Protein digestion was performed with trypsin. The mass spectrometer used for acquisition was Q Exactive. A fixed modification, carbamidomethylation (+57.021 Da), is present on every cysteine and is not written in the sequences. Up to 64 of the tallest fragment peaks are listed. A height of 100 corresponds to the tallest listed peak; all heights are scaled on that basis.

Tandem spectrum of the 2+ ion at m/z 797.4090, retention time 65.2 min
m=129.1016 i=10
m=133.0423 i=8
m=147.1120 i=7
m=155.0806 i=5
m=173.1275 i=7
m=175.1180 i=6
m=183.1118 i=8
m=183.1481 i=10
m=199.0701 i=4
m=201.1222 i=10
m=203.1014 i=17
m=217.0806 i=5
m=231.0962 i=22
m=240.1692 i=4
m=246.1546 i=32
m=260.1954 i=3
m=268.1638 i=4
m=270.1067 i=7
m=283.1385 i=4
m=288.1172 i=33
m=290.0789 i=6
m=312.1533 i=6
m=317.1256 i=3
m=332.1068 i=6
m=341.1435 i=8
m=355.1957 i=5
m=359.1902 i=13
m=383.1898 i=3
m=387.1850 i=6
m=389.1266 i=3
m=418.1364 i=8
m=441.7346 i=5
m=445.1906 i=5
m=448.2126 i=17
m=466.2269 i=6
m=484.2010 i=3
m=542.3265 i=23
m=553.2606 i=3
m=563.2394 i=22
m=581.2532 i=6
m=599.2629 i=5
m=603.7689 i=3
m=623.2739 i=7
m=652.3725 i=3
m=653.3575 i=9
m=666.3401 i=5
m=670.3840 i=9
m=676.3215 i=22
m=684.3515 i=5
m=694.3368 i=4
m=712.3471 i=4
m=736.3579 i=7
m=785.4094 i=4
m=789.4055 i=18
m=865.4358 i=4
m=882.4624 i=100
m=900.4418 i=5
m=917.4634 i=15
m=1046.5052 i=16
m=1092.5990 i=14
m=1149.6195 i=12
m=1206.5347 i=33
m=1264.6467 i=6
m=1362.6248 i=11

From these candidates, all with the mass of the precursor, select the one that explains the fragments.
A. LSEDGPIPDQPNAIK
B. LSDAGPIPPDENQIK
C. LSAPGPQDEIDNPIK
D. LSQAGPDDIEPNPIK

Answer: A

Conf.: 0.99
Fragment matches:
882.4624 y8
542.3265 y5
1092.5990 y10
1149.6195 y11
201.1222 b2
129.1016 y1-H2O
653.3575 y6-NH3
670.3840 y6
183.1118 b2-H2O
341.1435 internal PDQ
623.2739 internal PDQPNA
147.1120 y1
270.1067 internal DGP
173.1275 a2
581.2532 b6-H2O
332.1068 internal SED
1264.6467 y12
312.1533 b3-H2O
684.3515 a7
441.7346 y8++
445.1906 b4
599.2629 b6
283.1385 internal PNA
712.3471 b7
268.1638 internal GPI
694.3368 b7-H2O
785.4094 y7
865.4358 y8-NH3
484.2010 b5-H2O
383.1898 internal DGPI
389.1266 internal SEDG
260.1954 y2
Probably mixed in: TEGVCEQLIDSDAR (2+, m/z 796.86): y1 175.1180, b2 231.0962, y2 246.1546, b3 288.1172, b4 387.1850, y4 448.2126, y5 563.2394, y6 676.3215, y7 789.4055, y8 917.4634, y9 1046.5052, y10 1206.5347, y12 1362.6248